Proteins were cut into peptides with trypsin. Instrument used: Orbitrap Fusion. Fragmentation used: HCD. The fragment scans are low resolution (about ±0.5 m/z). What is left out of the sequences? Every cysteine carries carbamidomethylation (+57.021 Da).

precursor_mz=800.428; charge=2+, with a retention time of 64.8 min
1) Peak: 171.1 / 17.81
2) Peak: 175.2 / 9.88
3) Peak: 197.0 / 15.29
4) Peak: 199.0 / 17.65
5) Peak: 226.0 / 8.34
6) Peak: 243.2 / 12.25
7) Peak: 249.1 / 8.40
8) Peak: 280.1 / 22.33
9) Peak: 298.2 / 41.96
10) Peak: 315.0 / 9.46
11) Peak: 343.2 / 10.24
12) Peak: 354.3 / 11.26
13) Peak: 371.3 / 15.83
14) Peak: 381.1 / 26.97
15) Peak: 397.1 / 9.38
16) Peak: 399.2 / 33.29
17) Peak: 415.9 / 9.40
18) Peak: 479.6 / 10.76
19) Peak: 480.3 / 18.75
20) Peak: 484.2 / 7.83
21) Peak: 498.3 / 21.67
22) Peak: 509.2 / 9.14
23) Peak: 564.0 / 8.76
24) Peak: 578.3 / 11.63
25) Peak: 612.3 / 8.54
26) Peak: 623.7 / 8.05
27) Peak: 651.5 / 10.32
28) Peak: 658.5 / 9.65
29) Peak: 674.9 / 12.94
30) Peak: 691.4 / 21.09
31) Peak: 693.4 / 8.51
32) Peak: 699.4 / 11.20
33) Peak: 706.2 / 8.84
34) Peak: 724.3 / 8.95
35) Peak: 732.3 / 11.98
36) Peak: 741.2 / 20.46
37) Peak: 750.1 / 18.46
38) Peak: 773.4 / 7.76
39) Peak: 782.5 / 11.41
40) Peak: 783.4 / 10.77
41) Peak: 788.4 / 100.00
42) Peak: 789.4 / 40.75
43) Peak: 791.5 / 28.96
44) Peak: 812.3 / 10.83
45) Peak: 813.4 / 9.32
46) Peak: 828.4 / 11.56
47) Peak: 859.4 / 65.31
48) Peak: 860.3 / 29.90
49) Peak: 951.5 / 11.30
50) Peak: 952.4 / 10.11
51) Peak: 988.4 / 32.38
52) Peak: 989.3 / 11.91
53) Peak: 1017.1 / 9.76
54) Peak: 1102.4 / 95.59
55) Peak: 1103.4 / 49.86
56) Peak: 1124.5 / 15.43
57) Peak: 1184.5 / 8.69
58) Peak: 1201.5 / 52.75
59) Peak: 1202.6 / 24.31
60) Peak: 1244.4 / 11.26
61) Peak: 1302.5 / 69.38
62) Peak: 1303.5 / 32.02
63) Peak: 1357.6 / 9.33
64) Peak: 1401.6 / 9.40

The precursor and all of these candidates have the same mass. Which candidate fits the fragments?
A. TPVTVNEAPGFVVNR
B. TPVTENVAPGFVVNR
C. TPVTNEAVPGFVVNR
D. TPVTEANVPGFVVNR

TPVTVNEAPGFVVNR, choice A.

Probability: 0.99
Fragment assignments:
y1: 175.2
y6: 691.4
y7: 788.4
y8: 859.4
y9: 988.4
y10: 1102.4
y11: 1201.5
y12: 1302.5
y13: 1401.6
y14^2+: 750.1
b2: 199.0
b3: 298.2
b4: 399.2
b5: 498.3
b6: 612.3
b7: 741.2
b8: 812.3
b3-H2O: 280.1
b4-H2O: 381.1
b5-H2O: 480.3
b7-NH3: 724.3
a2: 171.1
a4 or y3-NH3: 371.3
y11-NH3 or a12: 1184.5
precursor-H2O^2+: 791.5
y7 isotope: 789.4
y8 isotope: 860.3
y9 isotope: 989.3
y10 isotope: 1103.4
y11 isotope: 1202.6
y12 isotope: 1303.5